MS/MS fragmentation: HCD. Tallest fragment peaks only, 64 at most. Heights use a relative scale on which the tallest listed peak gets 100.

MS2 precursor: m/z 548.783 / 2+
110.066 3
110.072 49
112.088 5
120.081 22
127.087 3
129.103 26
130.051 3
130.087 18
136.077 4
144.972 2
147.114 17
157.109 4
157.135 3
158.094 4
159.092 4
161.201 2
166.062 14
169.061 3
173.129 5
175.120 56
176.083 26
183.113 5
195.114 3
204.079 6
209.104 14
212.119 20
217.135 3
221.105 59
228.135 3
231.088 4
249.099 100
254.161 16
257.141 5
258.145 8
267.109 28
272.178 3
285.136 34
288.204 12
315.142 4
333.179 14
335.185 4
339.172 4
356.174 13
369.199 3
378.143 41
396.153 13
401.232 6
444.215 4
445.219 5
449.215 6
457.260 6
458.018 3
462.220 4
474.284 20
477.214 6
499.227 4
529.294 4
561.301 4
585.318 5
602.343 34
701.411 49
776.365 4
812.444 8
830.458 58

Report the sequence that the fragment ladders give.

At charge 2+, a precursor m/z of 548.783 gives a neutral mass of 1095.551 Da.

Beginning at water plus a proton (19.018), read the y ions from the C-terminus:
y1 175.120: +156.102 = R
y2 288.204: +113.084 = L/I
y3 474.284: +186.080 = W
y4 602.343: +128.059 = Q
y5 701.411: +99.068 = V
y6 830.458: +129.047 = E
Spacing between the final y ion and MH+: 266.10 = a gap (could be E + H, in either order)

For the b series, read from the N-terminus and start from a proton (1.007):
b2 267.109: +266.102 = a gap (could be E + H, in either order)
b3 396.153: +129.044 = E

Partial sequence: [gap 266.102]EVQWLR. L = Leu or Ile.

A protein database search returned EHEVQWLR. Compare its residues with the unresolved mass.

Gap 266.102 -> EH (266.102)
Total: 1095.546 Da calculated, 1095.551 Da from the precursor.

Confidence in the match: 0.99
Peak assignments: 249.099 b2-H2O; 830.458 y6; 175.120 y1; 110.072 H immonium; 701.411 y5; 378.143 b3-H2O; 602.343 y4; 267.109 b2; 474.284 y3; 396.153 b3; 288.204 y2; 812.444 y6-H2O; 477.214 b4-H2O; 457.260 y3-NH3; 112.088 R-NH3 immonium; 585.318 y4-NH3; 157.109 y1-H2O; 158.094 y1-NH3; 159.092 W immonium; 228.135 VQ internal